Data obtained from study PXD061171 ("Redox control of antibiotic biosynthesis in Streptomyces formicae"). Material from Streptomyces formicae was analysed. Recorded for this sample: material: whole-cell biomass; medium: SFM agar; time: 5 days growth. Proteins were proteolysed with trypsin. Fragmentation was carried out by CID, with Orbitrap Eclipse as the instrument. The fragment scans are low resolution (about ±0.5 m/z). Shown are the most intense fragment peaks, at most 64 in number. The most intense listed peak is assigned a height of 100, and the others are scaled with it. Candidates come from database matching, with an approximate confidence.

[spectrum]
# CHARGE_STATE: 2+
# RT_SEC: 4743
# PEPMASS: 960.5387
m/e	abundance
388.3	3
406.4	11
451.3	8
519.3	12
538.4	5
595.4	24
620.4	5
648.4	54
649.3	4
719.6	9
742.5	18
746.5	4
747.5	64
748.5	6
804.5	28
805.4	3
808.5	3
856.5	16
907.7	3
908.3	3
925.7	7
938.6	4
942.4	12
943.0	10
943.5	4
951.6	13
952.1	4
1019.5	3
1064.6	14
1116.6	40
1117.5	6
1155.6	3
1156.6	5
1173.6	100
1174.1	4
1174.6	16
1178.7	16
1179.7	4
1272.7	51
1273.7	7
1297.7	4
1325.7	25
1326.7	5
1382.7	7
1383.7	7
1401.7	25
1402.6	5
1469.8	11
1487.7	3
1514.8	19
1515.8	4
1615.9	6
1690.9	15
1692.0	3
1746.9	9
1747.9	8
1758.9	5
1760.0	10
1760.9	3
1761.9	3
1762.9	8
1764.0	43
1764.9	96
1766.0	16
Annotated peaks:
y8	1173.6
b4	747.5
b3	648.4
y9	1272.7
y7	1116.6
b5	804.5
b9	1325.7
y10	1401.7
y3	595.4
y11	1514.8
y4	742.5
b8	1178.7
y5	856.5
b7	1064.6
precursor-H2O²⁺	951.6
b2	519.3
b1	406.4
b11	1469.8
a4	719.6
y1	451.3
y9 isotope	1273.7
y10-H2O	1383.7
b10	1382.7
b4 isotope	748.5
y7 isotope	1117.5
y8-NH3	1156.6
a3	620.4
y2	538.4
y10 isotope	1402.6
b9 isotope	1326.7
y11 isotope	1515.8
a9	1297.7
b8 isotope	1179.7
b3 isotope	649.3
y6	1019.5
y8-H2O	1155.6
b5 isotope	805.4
Sequences that fit:
1. [+304.2071]-TLEVGPYNFGSK[+304.2071] | 99%
Modified residues: a TMTpro tag on the N-terminus and a TMTpro tag on K12
Formula: C76[13C]14H140N16[15N]4O25
Calculated monoisotopic mass: 1919.0650 Da
Error: -1.1 ppm
Intensity explained: 68%
From protein: Putative secreted protease (KY5_3060c, A0A291Q939)
Observed mass: 1919.063 Da
Order not fixed by the main ion series: none